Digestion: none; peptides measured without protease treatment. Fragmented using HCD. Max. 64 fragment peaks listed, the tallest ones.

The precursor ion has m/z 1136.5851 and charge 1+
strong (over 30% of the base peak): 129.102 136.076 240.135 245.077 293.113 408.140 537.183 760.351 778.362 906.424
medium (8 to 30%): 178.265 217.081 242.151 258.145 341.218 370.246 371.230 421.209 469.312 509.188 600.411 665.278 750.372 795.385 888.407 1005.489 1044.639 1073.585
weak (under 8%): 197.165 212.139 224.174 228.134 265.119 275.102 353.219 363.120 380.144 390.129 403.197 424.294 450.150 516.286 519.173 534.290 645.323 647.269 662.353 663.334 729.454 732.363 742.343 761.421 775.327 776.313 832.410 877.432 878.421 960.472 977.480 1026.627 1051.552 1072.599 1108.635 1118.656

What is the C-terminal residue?
Leucine or isoleucine, written L/I.

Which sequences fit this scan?
#1 DEYEKLQVL (very strong, 99%)

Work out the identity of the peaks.
136.076 Y immonium; 217.081 a2; 228.134 int. QV; 240.135 int. EK-H2O; 242.151 int. LQ; 245.077 b2; 258.145 int. EK; 265.119 int. EY-CO; 275.102 int. EY-H2O; 293.113 int. EY; 341.218 y3-H2O; 353.219 int. EKL-H2O; 370.246 int. KLQ; 371.230 int. EKL; 380.144 a3; 403.197 int. YEK-H2O; 408.140 b3; 421.209 int. YEK; 469.312 int. KLQV; 509.188 a4; 519.173 b4-H2O; 534.290 int. YEKL; 537.183 b4; 600.411 y5; 647.269 b5-H2O; 665.278 b5; 729.454 y6; 750.372 a6; 760.351 b6-H2O; 778.362 b6; 878.421 a7; 888.407 b7-H2O; 906.424 b7; 1005.489 b8

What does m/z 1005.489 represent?
Ion: b8. m/z: 1005.489. Corresponds to the first 8 residues (DEYEKLQV), charge 1+.

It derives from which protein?
Cytoplasmic dynein 1 heavy chain 1 (DYNC1H1, Q14204), residues 425 to 433.

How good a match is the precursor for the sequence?
The theoretical value, m/z 1136.5834, yields a relative error of +1.5 ppm.

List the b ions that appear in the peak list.
b2, b3, b4, b5, b6, b7 and b8.